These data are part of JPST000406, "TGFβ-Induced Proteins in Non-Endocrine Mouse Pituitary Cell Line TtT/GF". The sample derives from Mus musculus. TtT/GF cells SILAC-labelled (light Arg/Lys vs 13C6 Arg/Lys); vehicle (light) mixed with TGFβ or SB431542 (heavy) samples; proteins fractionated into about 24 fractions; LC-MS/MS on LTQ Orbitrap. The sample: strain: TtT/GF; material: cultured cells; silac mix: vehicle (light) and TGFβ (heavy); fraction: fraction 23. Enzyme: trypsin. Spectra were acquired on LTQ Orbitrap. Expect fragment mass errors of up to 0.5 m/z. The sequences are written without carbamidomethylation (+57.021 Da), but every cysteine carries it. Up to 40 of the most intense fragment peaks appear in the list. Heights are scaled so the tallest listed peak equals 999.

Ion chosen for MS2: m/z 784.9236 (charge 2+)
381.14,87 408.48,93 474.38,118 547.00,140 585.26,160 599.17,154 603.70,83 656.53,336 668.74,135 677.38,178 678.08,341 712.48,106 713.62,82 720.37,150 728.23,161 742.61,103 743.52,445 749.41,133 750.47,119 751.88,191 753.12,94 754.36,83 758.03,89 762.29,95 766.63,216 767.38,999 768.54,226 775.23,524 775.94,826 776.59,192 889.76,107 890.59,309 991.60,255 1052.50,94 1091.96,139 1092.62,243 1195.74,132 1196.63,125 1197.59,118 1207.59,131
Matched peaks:
y6 656.53
y7 +S 743.52
y8 +F 890.59
y9 +T 991.60
y10 +T 1092.62
y10++ 547.00
y12++ +FD 678.08
y11 or b11-H2O 1207.59
prec-H2O++ 775.94
Leading candidate: LTFDTTFSPNTGK[Label:13C(6)]K[Label:13C(6)] (confident, 99%)
Mods: a heavy SILAC label on K13 and a heavy SILAC label on K14
Calculated monoisotopic mass: 1567.8285 Da
Share of listed intensity explained: 36%
Taxon: Mus musculus
Observed mass: 1567.833 Da
Order not shown by the fragments: L1-T2, F3-D4, P9-K14